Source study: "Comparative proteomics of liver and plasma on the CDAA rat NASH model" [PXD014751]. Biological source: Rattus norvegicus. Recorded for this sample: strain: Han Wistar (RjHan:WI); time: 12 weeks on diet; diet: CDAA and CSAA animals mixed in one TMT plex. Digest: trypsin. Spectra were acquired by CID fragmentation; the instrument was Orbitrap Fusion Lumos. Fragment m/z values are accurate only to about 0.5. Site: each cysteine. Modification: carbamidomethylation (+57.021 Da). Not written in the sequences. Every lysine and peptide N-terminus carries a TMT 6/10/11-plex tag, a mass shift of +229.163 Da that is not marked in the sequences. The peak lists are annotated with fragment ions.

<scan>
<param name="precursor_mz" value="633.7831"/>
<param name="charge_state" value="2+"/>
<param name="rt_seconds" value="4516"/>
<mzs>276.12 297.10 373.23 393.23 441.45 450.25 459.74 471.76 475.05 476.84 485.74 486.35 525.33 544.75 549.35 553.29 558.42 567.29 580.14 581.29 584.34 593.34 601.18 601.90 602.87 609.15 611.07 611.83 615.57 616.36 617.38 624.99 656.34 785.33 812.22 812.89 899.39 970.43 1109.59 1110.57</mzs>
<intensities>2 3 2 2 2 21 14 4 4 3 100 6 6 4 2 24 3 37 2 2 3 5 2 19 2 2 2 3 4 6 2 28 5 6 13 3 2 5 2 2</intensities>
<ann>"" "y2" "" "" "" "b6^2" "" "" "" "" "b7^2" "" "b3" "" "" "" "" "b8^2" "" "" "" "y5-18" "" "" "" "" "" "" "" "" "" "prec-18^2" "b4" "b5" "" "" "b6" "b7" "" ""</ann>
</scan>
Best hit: GTHMENAYD
Probability correct: 0.99
Modified residues: only the fixed ones | Calculated monoisotopic mass: 1265.5549 Da | Precursor error: -2.6 ppm | Explained intensity: 61% | Bonds covered: 6 of 8 | Protein match: Hydroxymethylglutaryl-CoA synthase, mitochondrial (Hmgcs2, P22791) | Precursor neutral mass: 1265.552 Da